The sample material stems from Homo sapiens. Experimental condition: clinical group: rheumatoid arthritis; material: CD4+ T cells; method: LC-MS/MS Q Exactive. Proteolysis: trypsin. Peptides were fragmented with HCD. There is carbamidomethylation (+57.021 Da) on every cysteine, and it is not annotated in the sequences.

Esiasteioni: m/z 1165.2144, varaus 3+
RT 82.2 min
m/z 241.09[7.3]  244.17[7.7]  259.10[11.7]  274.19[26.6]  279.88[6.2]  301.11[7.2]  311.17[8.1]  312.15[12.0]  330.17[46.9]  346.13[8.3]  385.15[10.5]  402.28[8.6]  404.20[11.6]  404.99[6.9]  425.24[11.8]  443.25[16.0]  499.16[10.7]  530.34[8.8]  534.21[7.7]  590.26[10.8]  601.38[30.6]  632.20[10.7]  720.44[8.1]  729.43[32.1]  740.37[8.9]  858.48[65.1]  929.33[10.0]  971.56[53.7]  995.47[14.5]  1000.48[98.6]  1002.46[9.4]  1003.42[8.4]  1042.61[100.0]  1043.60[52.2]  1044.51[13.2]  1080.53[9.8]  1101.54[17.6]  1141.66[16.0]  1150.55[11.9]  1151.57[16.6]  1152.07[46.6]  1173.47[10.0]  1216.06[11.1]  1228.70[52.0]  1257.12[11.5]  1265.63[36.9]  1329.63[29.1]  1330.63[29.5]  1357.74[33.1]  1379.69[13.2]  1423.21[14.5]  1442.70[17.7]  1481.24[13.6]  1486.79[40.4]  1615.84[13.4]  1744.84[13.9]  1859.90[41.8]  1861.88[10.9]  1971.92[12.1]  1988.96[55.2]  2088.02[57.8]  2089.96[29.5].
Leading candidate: GSNSGMDSN[Deamidated]IDLTIVEDEEEESVALEQAQKVR
Confidence: tentative, 50%
Alternatives: GSNSGMDSNIDLTIVEDEEEESVALEQAQKVR with an M+1 precursor [doubtful, 35%]
Protein match: Caveolae-associated protein 2 (CAVIN2, O95810)
Fragment assignments (best match): 241.09 = b(3)-H2O, 259.10 = b(3), 274.19 = y(2), 312.15 = int. DLT-H2O, 330.17 = int. DLT, 346.13 = b(4), 385.15 = b(5)-H2O, 402.28 = y(3), 443.25 = int. IDLT, 530.34 = y(4), 534.21 = b(6), 601.38 = y(5), 632.20 = b(7)-NH3, 729.43 = y(6), 858.48 = y(7), 971.56 = y(8), 1042.61 = y(9), 1044.51 = y(18)++, 1141.66 = y(10), 1151.57 = y(20)++, 1228.70 = y(11), 1257.12 = y(22)-NH3++, 1265.63 = y(22)++, 1357.74 = y(12), 1379.69 = y(24)++, 1423.21 = y(25)++, 1486.79 = y(13), 1615.84 = y(14), 1744.84 = y(15), 1859.90 = y(16), 1971.92 = y(17)-NH3, 1988.96 = y(17), 2088.02 = y(18)